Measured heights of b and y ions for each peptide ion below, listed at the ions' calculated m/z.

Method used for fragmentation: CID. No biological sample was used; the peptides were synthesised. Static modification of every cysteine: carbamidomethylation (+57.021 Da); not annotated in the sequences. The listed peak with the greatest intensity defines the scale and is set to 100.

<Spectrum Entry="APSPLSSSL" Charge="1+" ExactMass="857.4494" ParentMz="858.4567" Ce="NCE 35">
<masses>256.129 306.166 353.182 393.198 466.266 506.282 553.298 603.335 640.330 690.367 727.362 787.420</masses>
<heights>0.5 0.7 0.6 3.2 13.3 1.1 8.9 100.0 10.8 19.7 9.8 7.7</heights>
<ann>"b3" "y3" "b4" "y4" "b5" "y5" "b6" "y6" "b7" "y7" "b8" "y8"</ann>
</Spectrum>

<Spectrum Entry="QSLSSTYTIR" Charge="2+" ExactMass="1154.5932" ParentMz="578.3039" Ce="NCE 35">
<masses>175.119 216.098 288.203 327.184 329.182 389.251 414.217 416.214 470.759 503.246 514.275 552.314 604.294 653.362 740.394 767.357 827.426 868.405 940.510 981.489 1027.542</masses>
<heights>9.9 7.3 14.7 0.1 10.9 41.5 2.3 5.4 7.8 1.8 2.9 100.0 2.4 42.7 54.1 1.6 53.9 1.6 23.1 3.3 3.1</heights>
<ann>"y1" "b2" "y2" "y5²⁺" "b3" "y3" "y7²⁺" "b4" "y8²⁺" "b5" "y9²⁺" "y4" "b6" "y5" "y6" "b7" "y7" "b8" "y8" "b9" "y9"</ann>
</Spectrum>

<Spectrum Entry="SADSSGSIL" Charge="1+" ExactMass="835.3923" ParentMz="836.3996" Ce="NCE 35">
<masses>245.186 274.103 332.218 361.135 389.239 448.167 476.271 505.189 563.304 592.221 678.330 705.305 749.368</masses>
<heights>0.2 0.9 0.1 1.7 0.6 2.8 3.5 4.4 3.6 20.0 4.4 100.0 0.1</heights>
<ann>"y2" "b3" "y3" "b4" "y4" "b5" "y5" "b6" "y6" "b7" "y7" "b8" "y8"</ann>
</Spectrum>

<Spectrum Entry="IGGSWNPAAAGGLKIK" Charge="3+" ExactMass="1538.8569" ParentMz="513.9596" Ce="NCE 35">
<masses>147.113 171.113 228.134 251.192 260.197 279.702 308.213 315.166 343.732 379.250 388.292 463.295 501.246 501.376 520.317 558.397 613.356 615.289 615.419 640.841 656.872 685.383 697.383 712.341 713.894 757.493 783.378 828.530 854.416 925.453 925.583 982.474 1039.496 1039.626 1152.580 1280.675</masses>
<heights>0.2 3.8 0.8 0.1 0.3 0.2 0.4 1.4 0.8 0.9 0.6 2.1 0.6 0.6 2.3 0.6 8.0 5.5 5.5 1.7 5.9 66.1 2.0 1.5 100.0 1.6 0.3 0.1 0.4 0.6 0.6 0.1 0.2 0.2 0.1 0.1</heights>
<ann>"y1" "b2" "b3" "y4²⁺" "y2" "y5²⁺" "y6²⁺" "b4" "y7²⁺" "y8²⁺" "y3" "y10²⁺" "b5" "y4" "y11²⁺" "y5" "y12²⁺" "b6" "y6" "b14²⁺" "y13²⁺" "y14²⁺" "b15²⁺" "b7" "y15²⁺" "y8" "b8" "y9" "b9" "b10" "y10" "b11" "b12" "y11" "b13" "b14"</ann>
</Spectrum>

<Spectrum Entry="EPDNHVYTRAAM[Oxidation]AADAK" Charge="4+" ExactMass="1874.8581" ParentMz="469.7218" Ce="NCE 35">
<masses>147.113 167.092 218.150 227.103 238.129 297.119 307.492 311.647 333.177 341.175 342.130 346.654 347.165 382.684 395.188 395.529 404.214 428.185 428.552 456.173 460.735 474.238 475.251 478.709 511.258 512.253 515.237 550.595 553.579 577.258 582.946 592.278 592.790 593.231 622.286 627.797 642.324 692.300 693.324 701.314 710.854 736.833 764.361 772.352 825.389 865.384</masses>
<heights>0.3 0.1 6.4 0.7 0.4 0.6 0.2 0.8 3.2 1.1 0.7 0.2 0.3 0.2 7.0 7.0 1.6 2.0 2.0 9.7 100.0 2.0 4.3 0.5 18.9 18.3 0.2 21.1 2.8 1.3 7.1 1.3 18.8 18.8 0.6 0.4 0.4 5.1 1.4 0.1 0.3 0.2 0.4 0.1 0.1 0.1</heights>
<ann>"y1" "y3²⁺" "y2" "b2" "y5²⁺" "b5²⁺" "y9³⁺" "y6²⁺" "y3" "y10³⁺" "b3" "b6²⁺" "y7²⁺" "y8²⁺" "b10³⁺" "y11³⁺" "y4" "b7²⁺" "y12³⁺" "b4" "y9²⁺" "y13³⁺" "y5" "b8²⁺" "y10²⁺" "y14³⁺" "b14³⁺" "y15³⁺" "b15³⁺" "b16³⁺" "y16³⁺" "b10²⁺" "y11²⁺" "b5" "y6" "b11²⁺" "y12²⁺" "b6" "y7" "b12²⁺" "y13²⁺" "b13²⁺" "y8" "b14²⁺" "y15²⁺" "b16²⁺"</ann>
</Spectrum>

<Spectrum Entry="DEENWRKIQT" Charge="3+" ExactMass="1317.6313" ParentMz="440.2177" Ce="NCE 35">
<masses>245.077 245.155 248.124 323.206 361.208 374.119 415.675 416.245 473.267 479.723 488.162 489.303 537.788 600.294 602.309 645.404 674.242 830.343 831.484 958.438</masses>
<heights>9.9 9.9 0.3 1.0 0.1 0.9 0.7 6.9 10.8 0.1 0.4 0.7 100.0 2.4 3.9 0.1 0.2 0.1 0.1 0.1</heights>
<ann>"b2" "y4²⁺" "y2" "y5²⁺" "y3" "b3" "b6²⁺" "y6²⁺" "y7²⁺" "b7²⁺" "b4" "y4" "y8²⁺" "b9²⁺" "y9²⁺" "y5" "b5" "b6" "y6" "b7"</ann>
</Spectrum>

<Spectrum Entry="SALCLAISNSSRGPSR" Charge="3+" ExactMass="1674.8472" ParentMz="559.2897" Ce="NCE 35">
<masses>159.076 175.119 208.616 262.151 272.160 330.183 359.204 373.699 416.225 430.720 432.191 474.236 530.778 545.275 566.297 572.326 616.312 622.839 630.822 659.358 702.854 729.396 746.390 751.375 759.396 794.915 816.428 860.433 930.471 947.465 1017.503 1104.535 1131.587 1244.671 1260.636</masses>
<heights>0.7 5.5 0.8 1.7 6.4 3.8 13.6 6.2 5.4 26.2 11.3 47.5 99.6 15.4 11.5 4.3 20.6 67.4 4.9 8.5 80.7 11.3 5.6 4.5 100.0 4.2 6.1 2.4 1.9 1.5 0.5 0.5 0.2 0.1 0.3</heights>
<ann>"b2" "y1" "y4²⁺" "y2" "b3" "y6²⁺" "y3" "y7²⁺" "y4" "y8²⁺" "b4" "y9²⁺" "y10²⁺" "b5" "y11²⁺" "y5" "b6" "y12²⁺" "b12²⁺" "y6" "y13²⁺" "b7" "y7" "b15²⁺" "y14²⁺" "y15²⁺" "b8" "y8" "b9" "y9" "b10" "b11" "y11" "y12" "b12"</ann>
</Spectrum>

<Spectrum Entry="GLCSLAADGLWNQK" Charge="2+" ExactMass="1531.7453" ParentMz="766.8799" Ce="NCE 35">
<masses>275.171 331.143 389.214 418.175 466.235 531.260 558.296 575.294 602.297 673.334 681.827 688.378 738.369 745.399 788.361 845.382 860.426 931.463 958.466 1002.500 1115.584 1144.546 1202.616 1258.589 1362.647 1386.647</masses>
<heights>6.2 11.8 25.9 13.4 2.6 15.6 5.3 33.7 22.1 22.4 36.1 41.8 48.7 49.0 13.6 9.6 59.1 76.3 15.9 100.0 50.0 27.8 23.5 11.2 2.5 13.7</heights>
<ann>"y2" "b3" "y3" "b4" "y8²⁺" "b5" "y10²⁺" "y4" "b6" "b7" "y12²⁺" "y5" "y13²⁺" "y6" "b8" "b9" "y7" "y8" "b10" "y9" "y10" "b11" "y11" "b12" "y12" "b13"</ann>
</Spectrum>

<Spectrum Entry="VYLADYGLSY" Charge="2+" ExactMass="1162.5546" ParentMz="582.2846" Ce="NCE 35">
<masses>182.081 263.139 269.113 376.223 382.197 439.219 447.260 562.287 602.282 717.309 725.350 782.372 788.346 895.456 901.430 982.488 1064.494</masses>
<heights>53.4 7.2 84.7 10.6 11.2 57.0 25.7 100.0 98.6 24.6 97.5 12.1 14.2 82.0 6.7 87.5 0.4</heights>
<ann>"y1" "b2" "y2" "b3" "y3" "y4" "b4" "b5" "y5" "y6" "b6" "b7" "y7" "b8" "y8" "b9" "y9"</ann>
</Spectrum>

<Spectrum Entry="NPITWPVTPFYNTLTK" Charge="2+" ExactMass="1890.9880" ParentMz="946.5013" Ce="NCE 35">
<masses>325.187 426.235 462.292 576.335 612.314 709.367 733.888 784.411 808.435 889.480 909.483 983.520 1006.536 1084.567 1153.604 1183.636 1280.688 1316.667 1466.768 1531.758 1567.816 1745.890</masses>
<heights>2.8 5.8 1.5 2.3 5.5 2.1 4.0 0.3 4.7 4.6 7.6 7.7 1.0 8.7 0.9 3.2 100.0 2.4 19.9 0.4 17.5 1.2</heights>
<ann>"b3" "b4" "y4" "y5" "b5" "b6" "y12²⁺" "y13²⁺" "b7" "y15²⁺" "b8" "y8" "b9" "y9" "b10" "y10" "y11" "b11" "y12" "b13" "y13" "b15"</ann>
</Spectrum>

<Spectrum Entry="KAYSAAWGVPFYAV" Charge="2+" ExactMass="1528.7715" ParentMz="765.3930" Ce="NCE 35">
<masses>352.187 363.203 418.208 450.235 499.255 516.269 521.272 589.803 592.309 596.308 671.335 695.376 706.854 752.398 778.388 835.410 934.478 938.477 1009.514 1031.531 1080.551 1167.583 1178.599 1330.647 1341.663 1412.700</masses>
<heights>3.1 0.5 0.1 0.9 0.5 0.3 3.0 1.2 10.5 87.9 13.4 2.7 45.9 6.8 16.6 3.6 100.0 6.4 3.3 0.5 0.8 1.2 7.9 0.5 4.6 0.2</heights>
<ann>"y3" "b3" "b8²⁺" "b4" "y4" "b10²⁺" "b5" "b11²⁺" "b6" "y5" "b12²⁺" "y6" "b13²⁺" "y7" "b7" "b8" "b9" "y8" "y9" "b10" "y10" "y11" "b11" "y12" "b12" "b13"</ann>
</Spectrum>

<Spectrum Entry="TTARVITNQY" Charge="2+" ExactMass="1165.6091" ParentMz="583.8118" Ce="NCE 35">
<masses>182.081 203.103 265.158 274.140 310.140 321.700 372.224 424.183 429.246 430.241 447.246 493.275 525.230 529.309 638.314 642.393 737.383 743.441 857.484 893.484 964.521 985.543 1065.569</masses>
<heights>3.5 1.7 0.2 0.2 12.3 0.2 1.3 13.1 7.7 5.8 0.2 89.6 42.6 9.8 6.0 100.0 3.3 35.5 20.8 1.3 5.0 12.8 0.1</heights>
<ann>"y1" "b2" "b5²⁺" "b3" "y2" "b6²⁺" "b7²⁺" "y3" "b8²⁺" "b4" "y7²⁺" "b9²⁺" "y4" "b5" "y5" "b6" "y6" "b7" "b8" "y7" "y8" "b9" "y9"</ann>
</Spectrum>

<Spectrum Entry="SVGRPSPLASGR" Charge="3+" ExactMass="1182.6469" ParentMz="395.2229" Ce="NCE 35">
<masses>160.090 175.119 187.108 195.608 200.619 232.140 244.129 249.145 252.150 292.661 300.677 319.172 341.188 344.193 390.210 397.730 400.230 433.248 470.770 476.764 497.283 499.281 503.294 505.275 548.815 584.315 600.346 681.368 687.378 784.431 794.452 865.489</masses>
<heights>0.9 0.2 7.1 0.5 0.3 1.2 0.1 0.1 0.1 0.8 5.0 5.7 4.7 0.1 10.9 0.1 0.4 4.7 0.2 1.3 0.2 100.0 2.2 0.1 0.9 2.1 0.7 0.2 0.1 0.1 0.5 0.1</heights>
<ann>"y3²⁺" "y1" "b2" "y4²⁺" "b4²⁺" "y2" "b3" "b5²⁺" "y5²⁺" "b6²⁺" "y6²⁺" "y3" "b7²⁺" "y7²⁺" "y4" "b8²⁺" "b4" "b9²⁺" "y9²⁺" "b10²⁺" "b5" "y10²⁺" "y5" "b11²⁺" "y11²⁺" "b6" "y6" "b7" "y7" "y8" "b8" "b9"</ann>
</Spectrum>

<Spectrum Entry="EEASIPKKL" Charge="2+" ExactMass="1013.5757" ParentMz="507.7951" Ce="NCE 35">
<masses>243.176 259.092 260.197 299.718 330.130 343.234 378.200 378.753 388.292 417.162 442.248 443.274 485.345 530.246 598.429 627.298 685.461 755.393 756.498 883.488 885.540</masses>
<heights>2.0 10.8 14.8 0.2 4.4 2.3 0.5 18.4 2.9 3.4 26.5 12.4 100.0 3.3 11.0 0.4 17.0 2.4 29.5 7.5 1.2</heights>
<ann>"y4²⁺" "b2" "y2" "y5²⁺" "b3" "y6²⁺" "b7²⁺" "y7²⁺" "y3" "b4" "b8²⁺" "y8²⁺" "y4" "b5" "y5" "b6" "y6" "b7" "y7" "b8" "y8"</ann>
</Spectrum>